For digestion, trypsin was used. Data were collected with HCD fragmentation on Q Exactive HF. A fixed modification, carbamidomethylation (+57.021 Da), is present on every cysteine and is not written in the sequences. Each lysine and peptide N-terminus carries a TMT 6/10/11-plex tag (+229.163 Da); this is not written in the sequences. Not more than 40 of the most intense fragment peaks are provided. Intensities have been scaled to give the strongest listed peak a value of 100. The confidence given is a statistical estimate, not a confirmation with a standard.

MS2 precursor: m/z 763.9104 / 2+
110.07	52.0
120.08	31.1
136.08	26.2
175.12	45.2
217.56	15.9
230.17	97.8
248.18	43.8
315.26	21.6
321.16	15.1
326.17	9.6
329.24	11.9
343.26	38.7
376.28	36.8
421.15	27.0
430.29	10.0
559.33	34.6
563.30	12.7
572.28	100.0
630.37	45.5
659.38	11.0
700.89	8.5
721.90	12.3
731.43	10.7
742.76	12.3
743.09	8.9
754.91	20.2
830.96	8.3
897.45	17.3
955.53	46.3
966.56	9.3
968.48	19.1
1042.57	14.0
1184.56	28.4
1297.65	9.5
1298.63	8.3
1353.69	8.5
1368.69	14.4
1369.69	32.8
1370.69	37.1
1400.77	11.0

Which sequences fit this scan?
LSEAPLDSFYR
Assignment confidence: 99%

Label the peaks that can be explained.
  120.08 immonium F
  136.08 immonium Y
  175.12 y1
  230.17 cleaved tag
  315.26 a1
  321.16 y2-NH3
  326.17 int. PLD
  343.26 b1
  430.29 b2
  559.33 b3
  572.28 y4
  630.37 b4
  754.91 prec-H2O(2+)
  897.45 y7
  955.53 b7
  968.48 y8
  1042.57 b8
  1184.56 y10